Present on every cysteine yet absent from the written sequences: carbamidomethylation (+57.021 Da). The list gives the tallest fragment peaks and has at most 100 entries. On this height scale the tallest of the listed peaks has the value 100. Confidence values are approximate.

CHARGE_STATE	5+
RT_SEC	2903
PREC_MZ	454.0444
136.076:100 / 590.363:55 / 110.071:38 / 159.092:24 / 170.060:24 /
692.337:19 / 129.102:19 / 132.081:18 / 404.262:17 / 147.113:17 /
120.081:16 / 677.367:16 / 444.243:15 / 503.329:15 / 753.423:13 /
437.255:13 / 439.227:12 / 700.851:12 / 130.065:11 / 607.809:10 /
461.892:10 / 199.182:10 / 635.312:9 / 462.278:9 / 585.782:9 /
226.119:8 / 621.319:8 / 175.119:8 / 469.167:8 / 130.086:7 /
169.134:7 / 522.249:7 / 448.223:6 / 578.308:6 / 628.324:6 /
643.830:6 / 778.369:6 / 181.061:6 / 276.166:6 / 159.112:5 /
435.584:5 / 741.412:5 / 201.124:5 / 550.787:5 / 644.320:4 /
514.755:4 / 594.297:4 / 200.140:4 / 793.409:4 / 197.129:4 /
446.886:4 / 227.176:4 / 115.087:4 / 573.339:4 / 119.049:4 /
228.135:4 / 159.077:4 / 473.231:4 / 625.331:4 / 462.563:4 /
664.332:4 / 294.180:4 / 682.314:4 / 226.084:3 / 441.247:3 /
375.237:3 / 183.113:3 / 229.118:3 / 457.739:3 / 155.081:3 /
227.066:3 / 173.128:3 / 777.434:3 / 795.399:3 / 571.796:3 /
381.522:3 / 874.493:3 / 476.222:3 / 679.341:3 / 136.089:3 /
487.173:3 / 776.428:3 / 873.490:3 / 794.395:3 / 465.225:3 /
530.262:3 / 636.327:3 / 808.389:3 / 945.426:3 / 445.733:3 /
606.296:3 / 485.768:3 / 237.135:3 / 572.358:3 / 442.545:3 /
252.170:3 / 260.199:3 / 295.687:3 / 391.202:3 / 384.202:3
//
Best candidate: WSVHIAMHPQVNIYSVTRK - almost certain, 99%
Modified residues: none
Error: +0.7 ppm
Matched intensity: 53%
Bond coverage: 10 of 18
Precursor neutral mass: 2265.186 Da
Ion assignments: 147.113 y1; 404.262 y3; 503.329 y4; 252.170 y4++; 590.363 y5; 295.687 y5++; 753.423 y6; 435.584 y11+++; 530.262 b9++; 594.297 b10++; 643.830 b11++; 700.851 b12++; 129.102 y1-H2O; 130.086 y1-NH3; 572.358 y5-H2O; 573.339 y5-NH3; 585.782 b10-NH3++; 635.312 b11-NH3++; 692.337 b12-NH3++; 173.128 VT-CO internal; 183.113 VT-H2O internal; 200.140 QV-CO internal; 201.124 VT internal; 226.119 PQ internal; 228.135 QV internal; 237.135 VH internal; 391.202 NIY internal; 437.255 SVHI internal; 110.071 imm. H; 136.076 imm. Y; 159.092 imm. W

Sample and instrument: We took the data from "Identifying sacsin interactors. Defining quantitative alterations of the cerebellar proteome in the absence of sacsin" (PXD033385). Organisms in this study: Homo sapiens and Mus musculus. The sample: strain: C57BL/6; material: cerebellum; genotype: wild type; extract: whole tissue lysate (8 M urea); method: Orbitrap Exploris 480. Cleavage enzyme: trypsin. Fragmentation method: HCD.